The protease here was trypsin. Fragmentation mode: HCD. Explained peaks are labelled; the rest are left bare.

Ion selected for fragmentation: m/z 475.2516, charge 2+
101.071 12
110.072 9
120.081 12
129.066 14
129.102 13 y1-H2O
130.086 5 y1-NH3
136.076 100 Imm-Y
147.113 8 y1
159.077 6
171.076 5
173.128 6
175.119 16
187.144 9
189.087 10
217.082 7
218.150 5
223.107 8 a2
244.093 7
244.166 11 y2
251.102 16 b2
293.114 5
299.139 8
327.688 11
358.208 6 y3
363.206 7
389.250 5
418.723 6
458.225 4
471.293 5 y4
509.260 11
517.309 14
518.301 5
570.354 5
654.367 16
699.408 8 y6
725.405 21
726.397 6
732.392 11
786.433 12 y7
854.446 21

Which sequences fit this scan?
YSEVINPK
Estimated probability: 0.99

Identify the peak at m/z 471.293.
m/z: 471.293 | Ion: y4 | Description: the last 4 residues (INPK), charge 1+

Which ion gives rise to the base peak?
m/z 136.076 represents Imm-Y, namely the immonium ion of tyrosine.

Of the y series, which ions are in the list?
y1, y2, y3, y4, y6 and y7.

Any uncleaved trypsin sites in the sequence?
There are none.